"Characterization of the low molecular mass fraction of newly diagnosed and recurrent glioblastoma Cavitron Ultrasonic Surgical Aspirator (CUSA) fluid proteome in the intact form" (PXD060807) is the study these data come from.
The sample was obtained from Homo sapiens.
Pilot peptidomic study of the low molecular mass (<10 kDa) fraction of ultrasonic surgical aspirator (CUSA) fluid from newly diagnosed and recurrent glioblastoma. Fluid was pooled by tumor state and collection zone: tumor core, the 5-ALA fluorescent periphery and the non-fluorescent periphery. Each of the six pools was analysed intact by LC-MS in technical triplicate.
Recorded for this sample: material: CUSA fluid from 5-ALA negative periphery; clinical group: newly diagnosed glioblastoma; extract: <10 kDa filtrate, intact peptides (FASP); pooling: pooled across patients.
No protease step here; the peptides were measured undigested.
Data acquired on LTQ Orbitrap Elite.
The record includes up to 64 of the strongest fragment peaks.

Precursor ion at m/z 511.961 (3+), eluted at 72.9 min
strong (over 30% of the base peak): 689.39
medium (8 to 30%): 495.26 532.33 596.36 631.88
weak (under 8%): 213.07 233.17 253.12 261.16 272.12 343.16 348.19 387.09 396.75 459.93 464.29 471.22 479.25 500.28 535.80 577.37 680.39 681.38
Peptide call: GVDAQGTLSKIFKLG
Confidence: confident
Modifications: none
Elemental formula: C69H116N18O21
Calculated mass: 1532.8562 Da
Taxon: Homo sapiens
Neutral mass: 1532.861 Da
Residues the ladder does not order: G1-V2, G6-L8, S9-K10, F12-G15
Annotation: 233.17 = internal IF-CO | 261.16 = internal IF | 272.12 = b3 | 343.16 = b4 | 396.75 = y7^2 | 459.93 = y13^3 | 464.29 = y4 | 471.22 = b5 | 479.25 = b10^2 | 532.33 = y10^2 | 535.80 = b11^2 | 577.37 = y5 | 596.36 = y11^2 | 631.88 = y12^2 | 680.39 = y13-H2O^2 | 689.39 = y13^2